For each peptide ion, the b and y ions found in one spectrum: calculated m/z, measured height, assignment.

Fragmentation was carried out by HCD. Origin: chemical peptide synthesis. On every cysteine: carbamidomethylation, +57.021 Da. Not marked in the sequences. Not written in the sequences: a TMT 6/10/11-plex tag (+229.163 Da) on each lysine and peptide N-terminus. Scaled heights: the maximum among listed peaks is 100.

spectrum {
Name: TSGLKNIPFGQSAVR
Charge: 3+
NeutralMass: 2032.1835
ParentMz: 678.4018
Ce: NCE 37
|m/z|интенсивность %|отнесение|
|---:|---:|---:|
|175.119|39|y1|
|274.187|2|y2|
|331.218|11|b1|
|345.224|2|y3|
|418.250|5|b2|
|431.233|4|y8^2|
|432.257|4|y4|
|473.310|16|b5^2|
|475.271|7|b3|
|530.332|79|b6^2|
|586.874|75|b7^2|
|588.355|8|b4|
|617.337|10|y6|
|635.400|2|b8^2|
|708.934|9|b9^2|
|723.425|5|y11^2|
|737.445|8|b10^2|
|764.405|10|y7|
|779.967|2|y12^2|
|801.474|11|b11^2|
|808.478|5|y13^2|
|844.990|10|b12^2|
|851.994|12|y14^2|
|861.458|100|y8|
|880.509|10|b13^2|
|930.043|14|b14^2|
|945.613|1|b5|
|974.542|9|y9|
|1059.656|6|b6|
|1088.585|11|y10|
|1172.740|4|b7|
|1445.843|1|y11|
}

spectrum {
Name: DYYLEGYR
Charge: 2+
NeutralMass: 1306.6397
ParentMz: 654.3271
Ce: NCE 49
|m/z|интенсивность %|отнесение|
|---:|---:|---:|
|175.119|52|y1|
|338.182|4|y2|
|345.197|100|b1|
|395.204|25|y3|
|508.260|56|b2|
|524.246|3|y4|
|637.330|2|y5|
|671.324|27|b3|
|784.408|4|b4|
|800.394|2|y6|
|913.450|1|b5|
|963.457|3|y7|
}

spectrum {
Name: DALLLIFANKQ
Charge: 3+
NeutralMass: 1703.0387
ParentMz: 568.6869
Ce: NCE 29
|m/z|интенсивность %|отнесение|
|---:|---:|---:|
|147.076|14|y1|
|345.211|4|y4^2|
|418.745|7|y5^2|
|504.334|14|y2|
|529.318|9|b3|
|618.377|52|y3|
|642.402|52|b4|
|689.414|42|y4|
|755.486|100|b5|
|779.492|17|b10^2|
|836.483|39|y5|
|868.570|51|b6|
}

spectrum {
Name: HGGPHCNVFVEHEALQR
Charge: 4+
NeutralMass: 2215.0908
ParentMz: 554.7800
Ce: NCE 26
|m/z|интенсивность %|отнесение|
|---:|---:|---:|
|175.119|16|y1|
|358.195|24|b5^2|
|377.204|90|y6^2|
|416.262|19|y3|
|438.211|16|b6^2|
|481.272|21|b3|
|487.299|74|y4|
|495.232|21|b7^2|
|534.260|90|b12^3|
|544.766|69|b8^2|
|564.793|16|y9^2|
|577.274|92|b13^3|
|600.953|44|b14^3|
|614.328|15|y10^2|
|616.341|85|y5|
|618.301|82|b9^2|
|638.647|15|b15^3|
|667.835|55|b10^2|
|671.349|21|y11^2|
|732.356|100|b11^2|
|751.364|58|y12^2|
|753.400|32|y6|
|819.894|10|y13^2|
|882.443|19|y7|
}

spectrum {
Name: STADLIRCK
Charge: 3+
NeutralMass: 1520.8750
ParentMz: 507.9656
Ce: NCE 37
|m/z|интенсивность %|отнесение|
|---:|---:|---:|
|317.202|6|b1|
|376.276|18|y1|
|418.250|6|b2|
|459.791|76|y5^2|
|489.287|12|b3|
|493.795|12|b7^2|
|536.306|35|y2|
|604.314|100|b4|
|717.398|29|b5|
}